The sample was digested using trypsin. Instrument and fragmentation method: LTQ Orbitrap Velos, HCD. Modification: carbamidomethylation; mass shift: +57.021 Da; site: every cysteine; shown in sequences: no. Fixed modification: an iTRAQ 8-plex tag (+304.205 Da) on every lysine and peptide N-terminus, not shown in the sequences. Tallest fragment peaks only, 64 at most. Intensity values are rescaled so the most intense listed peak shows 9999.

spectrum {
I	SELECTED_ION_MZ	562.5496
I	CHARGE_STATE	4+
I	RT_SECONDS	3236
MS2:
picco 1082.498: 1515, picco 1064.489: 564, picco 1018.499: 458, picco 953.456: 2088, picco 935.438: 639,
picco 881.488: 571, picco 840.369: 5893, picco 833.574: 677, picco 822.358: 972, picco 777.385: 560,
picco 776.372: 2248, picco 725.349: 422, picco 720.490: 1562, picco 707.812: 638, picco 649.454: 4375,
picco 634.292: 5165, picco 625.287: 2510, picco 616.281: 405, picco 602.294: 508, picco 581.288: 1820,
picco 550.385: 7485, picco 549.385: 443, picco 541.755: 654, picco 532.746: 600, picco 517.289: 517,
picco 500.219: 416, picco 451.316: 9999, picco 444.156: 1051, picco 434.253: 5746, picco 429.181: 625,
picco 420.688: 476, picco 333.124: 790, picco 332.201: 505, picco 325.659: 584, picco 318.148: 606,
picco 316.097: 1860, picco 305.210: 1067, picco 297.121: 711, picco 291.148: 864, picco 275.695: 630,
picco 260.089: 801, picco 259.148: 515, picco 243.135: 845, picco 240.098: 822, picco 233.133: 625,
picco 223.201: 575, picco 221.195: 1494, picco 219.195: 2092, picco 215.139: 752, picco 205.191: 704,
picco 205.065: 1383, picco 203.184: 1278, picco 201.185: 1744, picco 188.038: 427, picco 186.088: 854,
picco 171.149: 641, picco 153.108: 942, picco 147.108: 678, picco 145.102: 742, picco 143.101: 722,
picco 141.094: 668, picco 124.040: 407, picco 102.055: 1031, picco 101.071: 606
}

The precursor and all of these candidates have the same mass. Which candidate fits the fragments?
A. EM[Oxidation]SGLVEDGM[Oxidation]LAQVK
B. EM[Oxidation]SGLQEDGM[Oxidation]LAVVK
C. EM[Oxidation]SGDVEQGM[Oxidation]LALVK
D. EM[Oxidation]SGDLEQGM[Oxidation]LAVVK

D; EM[Oxidation]SGDLEQGM[Oxidation]LAVVK.

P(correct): 0.99
Fragment annotation: 451.316 [y1]; 550.385 [y2]; 840.369 [b5]; 434.253 [b1]; 649.454 [y3]; 776.372 [b5-CH4SO]; 953.456 [b6]; 581.288 [b2]; 720.490 [y4]; 1082.498 [b7]; 205.065 [int GM[Oxidation]]; 305.210 [cleaved tag]; 102.055 [imm E]; 822.358 [b5-H2O]; 186.088 [int QG]; 243.135 [int LE]; 260.089 [int SGD]; 333.124 [int QGM[Oxidation]]; 215.139 [int LE-CO]; 833.574 [y5]; 935.438 [b6-H2O]; 275.695 [y2(2+)]; 318.148 [int GM[Oxidation]L]; 101.071 [imm Q]; 1064.489 [b7-H2O]; 777.385 [b5-CH4SO isotope]; 517.289 [b2-CH4SO]; 1018.499 [b7-CH4SO]; 725.349 [b4]